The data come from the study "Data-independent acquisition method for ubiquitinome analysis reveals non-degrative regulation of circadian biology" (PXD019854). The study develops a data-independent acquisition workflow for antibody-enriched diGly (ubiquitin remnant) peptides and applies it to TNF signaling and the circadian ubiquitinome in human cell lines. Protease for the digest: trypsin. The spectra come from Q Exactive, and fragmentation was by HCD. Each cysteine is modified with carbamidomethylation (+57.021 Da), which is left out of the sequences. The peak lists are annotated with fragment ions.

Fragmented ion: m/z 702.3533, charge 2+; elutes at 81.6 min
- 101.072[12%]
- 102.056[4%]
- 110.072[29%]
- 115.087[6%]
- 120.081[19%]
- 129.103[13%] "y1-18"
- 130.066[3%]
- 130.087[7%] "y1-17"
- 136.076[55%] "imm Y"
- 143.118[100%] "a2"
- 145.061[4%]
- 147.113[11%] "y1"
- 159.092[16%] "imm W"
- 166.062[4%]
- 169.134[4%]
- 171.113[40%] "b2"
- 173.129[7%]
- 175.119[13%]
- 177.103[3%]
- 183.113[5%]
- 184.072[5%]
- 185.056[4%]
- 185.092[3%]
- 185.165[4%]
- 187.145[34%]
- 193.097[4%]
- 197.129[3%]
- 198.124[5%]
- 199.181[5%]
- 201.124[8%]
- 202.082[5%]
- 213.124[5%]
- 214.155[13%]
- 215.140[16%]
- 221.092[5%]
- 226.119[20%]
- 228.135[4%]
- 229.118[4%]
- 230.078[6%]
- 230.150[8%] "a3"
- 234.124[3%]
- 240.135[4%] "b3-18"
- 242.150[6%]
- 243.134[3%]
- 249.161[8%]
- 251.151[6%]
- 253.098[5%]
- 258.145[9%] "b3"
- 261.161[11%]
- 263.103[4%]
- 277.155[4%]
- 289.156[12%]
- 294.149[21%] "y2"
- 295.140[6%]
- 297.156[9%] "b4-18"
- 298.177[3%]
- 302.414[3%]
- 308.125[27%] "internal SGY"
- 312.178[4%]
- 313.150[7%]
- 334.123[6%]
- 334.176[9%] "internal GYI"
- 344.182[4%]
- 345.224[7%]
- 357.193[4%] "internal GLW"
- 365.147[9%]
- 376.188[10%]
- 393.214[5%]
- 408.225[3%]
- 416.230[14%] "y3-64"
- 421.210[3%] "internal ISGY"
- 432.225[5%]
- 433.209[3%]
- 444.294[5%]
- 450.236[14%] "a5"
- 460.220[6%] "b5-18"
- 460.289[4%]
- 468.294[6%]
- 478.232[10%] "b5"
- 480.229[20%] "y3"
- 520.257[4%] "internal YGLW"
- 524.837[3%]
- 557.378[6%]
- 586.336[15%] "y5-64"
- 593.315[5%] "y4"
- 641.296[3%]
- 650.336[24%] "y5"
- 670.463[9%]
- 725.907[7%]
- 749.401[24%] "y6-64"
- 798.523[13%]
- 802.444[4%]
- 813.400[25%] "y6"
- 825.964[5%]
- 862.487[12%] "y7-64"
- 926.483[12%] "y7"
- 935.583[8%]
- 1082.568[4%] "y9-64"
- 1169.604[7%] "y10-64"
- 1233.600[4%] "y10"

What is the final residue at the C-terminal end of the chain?
Lysine (K).

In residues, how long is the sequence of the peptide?
Residue count: 12.

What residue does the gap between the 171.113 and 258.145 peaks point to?
The spacing comes out at 87.032. That corresponds to serine (S), residue mass 87.032.

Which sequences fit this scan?
GISGYIYGLWM[Oxidation]K
Certainty: 99%
Probably mixed in: NDPQSITADDLHQLLVVAR (3+, m/z 702.37): y1 at 175.119, b2 at 230.078, y3 at 345.224, y4 at 444.294, y5 at 557.378, y6 at 670.463, y7 at 798.523, y8 at 935.583